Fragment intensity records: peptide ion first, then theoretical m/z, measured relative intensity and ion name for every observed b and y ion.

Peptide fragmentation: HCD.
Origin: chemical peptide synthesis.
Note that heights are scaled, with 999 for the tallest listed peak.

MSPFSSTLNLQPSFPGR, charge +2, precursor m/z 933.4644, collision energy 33
175.12 54 y1
219.08 30 b2
232.14 23 y2
316.13 10 b3
329.19 384 y3
463.20 23 b4
476.26 60 y4
550.23 18 b5
563.29 50 y5
637.27 6 b6
660.35 999 y6
788.40 254 y7
824.43 51 y15 2+
851.40 6 b8
901.49 182 y8
965.44 8 b9
1015.53 373 y9
1078.52 26 b10
1128.62 157 y10
1229.66 143 y11
1316.70 147 y12
1403.73 172 y13
1550.80 28 y14
1647.85 10 y15

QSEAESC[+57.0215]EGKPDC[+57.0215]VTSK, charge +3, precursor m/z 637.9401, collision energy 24
216.10 60 b2
234.14 31 y2
335.19 23 y3
403.69 75 y7 2+
496.25 108 y9 2+
560.77 72 y10 2+
640.78 152 y11 2+
684.30 999 y12 2+
748.82 588 y13 2+
784.34 503 y14 2+
806.37 195 y7
848.86 237 y15 2+
892.38 182 y16 2+

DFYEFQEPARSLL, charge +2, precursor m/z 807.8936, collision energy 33
132.10 33 y1
245.19 32 y2
263.10 603 b2
328.71 10 y6 2+
332.22 5 y3
426.17 308 b3
488.32 88 y4
530.79 6 y9 2+
555.21 184 b4
559.36 33 y5
642.29 5 b10 2+
656.41 999 y6
702.28 41 b5
785.45 356 y7
830.34 11 b6
913.51 352 y8
959.38 18 b7
1060.58 391 y9
1189.62 181 y10
1283.57 16 b10
1352.68 46 y11
1370.60 9 b11

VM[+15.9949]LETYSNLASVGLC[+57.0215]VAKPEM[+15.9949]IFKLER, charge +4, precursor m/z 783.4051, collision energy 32
175.12 315 y1
247.11 669 b2
304.16 63 y2
360.20 211 b3
489.24 216 b4
546.29 61 y13 3+
589.82 171 y9 2+
602.99 107 y15 3+
636.01 71 y16 3+
653.86 144 y10 2+
688.70 77 y18 3+
689.38 189 y11 2+
692.41 42 y5
726.40 46 y19 3+
738.92 177 y12 2+
764.41 132 y20 3+
793.42 72 y21 3+
818.93 434 y13 2+
875.47 256 y14 2+
881.46 106 y23 3+
903.98 999 y15 2+
953.52 338 y16 2+
997.03 652 y17 2+
1032.55 613 y18 2+
1089.09 134 y19 2+
1146.12 116 y20 2+
1178.62 438 y9
1189.63 123 y21 2+

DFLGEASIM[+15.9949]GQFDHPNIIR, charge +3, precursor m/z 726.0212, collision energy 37
175.12 683 y1
263.10 815 b2
288.20 127 y2
375.22 59 y6 2+
376.19 106 b3
433.21 78 b4
506.27 53 y8 2+
515.33 63 y4
598.81 141 y10 2+
612.38 999 y5
672.33 154 y11 2+
728.87 49 y12 2+
749.44 922 y6
772.39 76 y13 2+
864.47 213 y7
1011.54 258 y8
1139.60 107 y9
1196.62 289 y10
1343.65 97 y11

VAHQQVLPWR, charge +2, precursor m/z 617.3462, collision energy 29
171.11 293 b2
175.12 167 y1
308.17 315 b3
361.20 20 y2
436.23 120 b4
458.25 399 y3
532.29 999 y8 2+
564.29 92 b5
567.81 213 y9 2+
571.34 194 y4
663.36 139 b6
670.40 178 y5
776.44 137 b7
798.46 450 y6
926.52 568 y7
1063.58 90 y8

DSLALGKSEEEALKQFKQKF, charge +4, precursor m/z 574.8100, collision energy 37
166.09 999 y1
203.07 396 b2
294.18 458 y2
316.15 160 b3
387.19 119 b4
422.24 79 y3
477.28 125 y7 2+
533.82 66 y8 2+
550.33 97 y4
557.29 93 b6
580.65 79 y14 3+
599.66 267 y15 3+
633.86 131 y10 2+
637.35 410 y16 3+
661.03 460 y17 3+
697.40 179 y5
698.39 218 y11 2+
762.91 85 y12 2+
806.42 386 y13 2+
825.46 187 y6
870.47 70 y14 2+
898.98 281 y15 2+
953.56 106 y7
955.52 127 y16 2+
1066.64 57 y8

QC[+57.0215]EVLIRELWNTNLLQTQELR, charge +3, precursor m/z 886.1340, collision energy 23
175.12 162 y1
288.20 166 y2
289.10 221 b2
387.71 67 y6 2+
417.25 170 y3
418.14 106 b3
444.25 91 y7 2+
500.79 50 y8 2+
514.76 45 b8 2+
517.21 100 b4
545.30 193 y4
557.81 75 y9 2+
571.31 144 b9 2+
608.34 99 y10 2+
630.29 69 b5
646.35 505 y5
664.34 107 b10 2+
665.36 110 y11 2+
721.37 128 b11 2+
743.38 51 b6
758.40 186 y12 2+
771.89 150 b12 2+
774.41 838 y6
828.91 248 b13 2+
885.45 461 b14 2+
887.49 999 y7
899.48 23 b7
942.00 119 b15 2+
957.51 154 y15 2+
1000.58 200 y8
1006.03 80 b16 2+
1014.06 144 y16 2+
1028.52 30 b8
1056.55 31 b17 2+
1070.60 158 y17 2+
1114.62 177 y9
1120.13 81 y18 2+
1141.60 110 b9
1184.65 202 y19 2+
1215.67 105 y10
1241.64 20 b20 2+
1264.67 32 y20 2+
1327.68 47 b10
1329.71 116 y11
1441.73 23 b11
1515.79 46 y12
1542.77 14 b12